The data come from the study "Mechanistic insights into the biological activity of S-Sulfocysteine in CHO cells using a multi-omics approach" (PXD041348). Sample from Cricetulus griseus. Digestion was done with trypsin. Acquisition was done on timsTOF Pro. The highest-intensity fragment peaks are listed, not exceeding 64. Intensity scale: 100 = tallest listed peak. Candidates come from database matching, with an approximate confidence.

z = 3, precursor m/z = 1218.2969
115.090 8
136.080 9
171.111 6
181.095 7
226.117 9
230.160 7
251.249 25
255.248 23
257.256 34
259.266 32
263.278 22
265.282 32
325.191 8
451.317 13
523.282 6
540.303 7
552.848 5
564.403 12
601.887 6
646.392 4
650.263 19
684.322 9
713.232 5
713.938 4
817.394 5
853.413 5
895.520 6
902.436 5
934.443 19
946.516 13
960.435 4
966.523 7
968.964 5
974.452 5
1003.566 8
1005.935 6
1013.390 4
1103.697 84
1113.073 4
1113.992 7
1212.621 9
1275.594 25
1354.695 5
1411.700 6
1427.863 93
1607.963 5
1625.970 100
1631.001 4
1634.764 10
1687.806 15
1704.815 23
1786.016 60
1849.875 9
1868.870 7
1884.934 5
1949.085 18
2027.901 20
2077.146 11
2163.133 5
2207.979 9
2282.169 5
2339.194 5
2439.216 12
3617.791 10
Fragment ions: 451.32 y1, 564.40 y2, 1103.70 y7, 601.89 y8++, 1427.86 y10, 1625.97 y12, 1786.02 y13, 1949.09 y14, 2077.15 y16, 2439.22 y20, 946.52 b6, 1704.82 b15, 2027.90 b17, 1607.96 y12-H2O, 966.52 y14-NH3++, 1354.70 b11-H2O, 1411.70 b12-H2O, 1687.81 b15-NH3, 1849.88 b16-H2O, 2207.98 b19-H2O, 1212.62 p-NH3+++, 226.12 internal-PQ, 540.30 internal-PTDLL
ID: [+304.2071]-LLDGDQGPNTGGM[+15.9949]GAYC[+57.0215]PTPQVPTDLLLK[+304.2071]
Conf.: 0.90
Other candidates: none found
Formula: C147[13C]14H260N36[15N]4O51S2
Theoretical neutral mass: 3651.8774 Da
Precursor mass error: -2.3 ppm
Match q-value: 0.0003
Order not fixed by the main ion series: L1-Q6, G7-N9, T10-M13, G14-A15, P18-T19, P20-Q21, P23-L27